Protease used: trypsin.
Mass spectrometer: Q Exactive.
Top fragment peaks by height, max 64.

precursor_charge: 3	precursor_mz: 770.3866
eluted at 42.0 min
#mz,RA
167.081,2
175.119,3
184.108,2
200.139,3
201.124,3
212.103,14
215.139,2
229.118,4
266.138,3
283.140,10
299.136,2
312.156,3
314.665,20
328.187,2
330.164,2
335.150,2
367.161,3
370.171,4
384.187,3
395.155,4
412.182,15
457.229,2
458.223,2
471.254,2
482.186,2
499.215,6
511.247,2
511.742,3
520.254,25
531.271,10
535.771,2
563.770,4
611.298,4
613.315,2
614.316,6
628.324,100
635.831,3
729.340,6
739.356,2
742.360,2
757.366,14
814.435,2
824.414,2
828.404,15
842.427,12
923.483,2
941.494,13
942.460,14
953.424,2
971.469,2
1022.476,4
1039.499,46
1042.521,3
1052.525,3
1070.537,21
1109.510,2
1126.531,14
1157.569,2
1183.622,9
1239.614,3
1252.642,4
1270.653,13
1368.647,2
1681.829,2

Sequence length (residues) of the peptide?
21 residues in total.

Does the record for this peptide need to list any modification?
Yes. Modification list: carbamidomethylation on C20.

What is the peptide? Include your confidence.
{"AKEEGVDLVEISPNAEPPVC[+57.0215]R": "99%"}

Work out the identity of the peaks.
[(175.119, "y(1)"), (184.108, "internal-PN-CO"), (200.139, "b(2)"), (201.124, "internal-IS"), (212.103, "internal-PN"), (229.118, "internal-DL"), (266.138, "y(4)²⁺"), (283.140, "internal-PNA"), (299.136, "internal-SPN"), (312.156, "b(3)-NH3"), (314.665, "y(5)²⁺"), (328.187, "internal-VDL"), (330.164, "internal-EIS"), (335.150, "y(2)"), (370.171, "internal-SPNA"), (412.182, "internal-PNAE"), (457.229, "internal-DLVE"), (458.223, "b(4)"), (471.254, "b(9)²⁺"), (511.247, "y(9)-H2O²⁺"), (511.742, "y(9)-NH3²⁺"), (520.254, "y(9)²⁺"), (531.271, "y(4)"), (535.771, "b(10)²⁺"), (563.770, "y(10)²⁺"), (611.298, "y(5)-NH3"), (614.316, "b(6)"), (628.324, "y(5)"), (635.831, "b(12)²⁺"), (729.340, "b(7)"), (739.356, "y(6)-H2O"), (757.366, "y(6)"), (814.435, "a(8)"), (824.414, "b(8)-H2O"), (828.404, "y(7)"), (842.427, "b(8)"), (923.483, "b(9)-H2O"), (941.494, "b(9)"), (1022.476, "y(9)-NH3"), (1039.499, "y(9)"), (1052.525, "b(10)-H2O"), (1070.537, "b(10)"), (1109.510, "y(10)-NH3"), (1126.531, "y(10)"), (1183.622, "b(11)"), (1239.614, "y(11)"), (1252.642, "b(12)-H2O"), (1270.653, "b(12)"), (1368.647, "y(12)"), (1681.829, "b(16)")]

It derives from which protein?
Translation initiation factor IF-3 (infC, A0A6L9JIN9), residues 46 to 66.